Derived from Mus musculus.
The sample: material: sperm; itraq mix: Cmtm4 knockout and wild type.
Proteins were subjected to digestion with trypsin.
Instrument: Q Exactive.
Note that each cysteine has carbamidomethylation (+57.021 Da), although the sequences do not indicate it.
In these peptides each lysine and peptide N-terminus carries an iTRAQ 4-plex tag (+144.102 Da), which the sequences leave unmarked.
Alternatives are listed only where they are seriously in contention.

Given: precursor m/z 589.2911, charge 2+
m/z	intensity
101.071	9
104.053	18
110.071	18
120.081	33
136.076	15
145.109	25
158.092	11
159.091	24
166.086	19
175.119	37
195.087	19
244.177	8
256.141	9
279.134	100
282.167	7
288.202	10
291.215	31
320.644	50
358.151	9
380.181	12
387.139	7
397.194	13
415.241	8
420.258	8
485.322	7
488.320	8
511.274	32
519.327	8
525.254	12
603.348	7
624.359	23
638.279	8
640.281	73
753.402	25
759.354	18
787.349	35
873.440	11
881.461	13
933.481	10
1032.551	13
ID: HTQLEQMF (confidence 0.99)
Explained intensity: 28% | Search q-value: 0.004 | Taxon: Mus musculus | Observed mass: 1176.568 Da | Termini: one end was not made by the enzyme | Stretches of unproven order: T2-Q3
Ion assignments:
Imm-F 120.081
b3 511.274
b5 753.402
cleaved tag 145.109
b4 624.359
y1 166.086
Imm-M 104.053
Imm-H 110.071
b6 881.461
Imm-Q 101.071
b1 282.167